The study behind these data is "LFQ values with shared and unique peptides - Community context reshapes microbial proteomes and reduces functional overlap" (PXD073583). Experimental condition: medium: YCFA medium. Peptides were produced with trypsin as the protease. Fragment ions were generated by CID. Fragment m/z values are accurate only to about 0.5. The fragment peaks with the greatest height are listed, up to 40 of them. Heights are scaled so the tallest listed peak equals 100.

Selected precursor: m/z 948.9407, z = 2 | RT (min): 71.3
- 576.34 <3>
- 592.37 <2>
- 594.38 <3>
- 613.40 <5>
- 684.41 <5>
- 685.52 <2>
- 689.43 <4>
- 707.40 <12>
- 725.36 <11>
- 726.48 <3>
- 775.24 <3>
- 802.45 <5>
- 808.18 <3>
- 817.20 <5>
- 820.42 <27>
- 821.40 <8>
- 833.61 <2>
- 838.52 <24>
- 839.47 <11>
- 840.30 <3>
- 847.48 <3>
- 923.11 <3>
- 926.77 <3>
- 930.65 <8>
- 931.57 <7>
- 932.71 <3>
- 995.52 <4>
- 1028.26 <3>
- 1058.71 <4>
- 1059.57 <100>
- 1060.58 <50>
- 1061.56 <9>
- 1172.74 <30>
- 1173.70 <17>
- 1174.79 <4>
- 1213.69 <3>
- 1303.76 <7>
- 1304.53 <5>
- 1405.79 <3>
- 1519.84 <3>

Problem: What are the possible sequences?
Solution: {"TYLDTMLPDYAGYM[Oxidation]VK": 0.99}

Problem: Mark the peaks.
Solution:
mz,ion
613.40,y(5)
684.41,y(6)
847.48,y(7)
1059.57,y(9)
1172.74,y(10)
1303.76,y(11)
1519.84,y(13)
817.20,y(14)²⁺
594.38,b(5)
725.36,b(6)
838.52,b(7)
1213.69,b(10)
576.34,b(5)-H2O
707.40,b(6)-H2O
820.42,b(7)-H2O
685.52,y(6) isotope
726.48,b(6) isotope
821.40,b(7)-H2O isotope
839.47,b(7) isotope
1060.58,y(9) isotope
1173.70,y(10) isotope

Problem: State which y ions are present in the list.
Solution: y5, y6, y7, y9, y10, y11, y13 and y14.

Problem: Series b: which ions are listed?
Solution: b5, b6, b7 and b10.

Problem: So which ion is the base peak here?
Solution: The ion y(9) accounts for m/z 1059.57: the last 9 residues (PDYAGYMVK), charge 1+.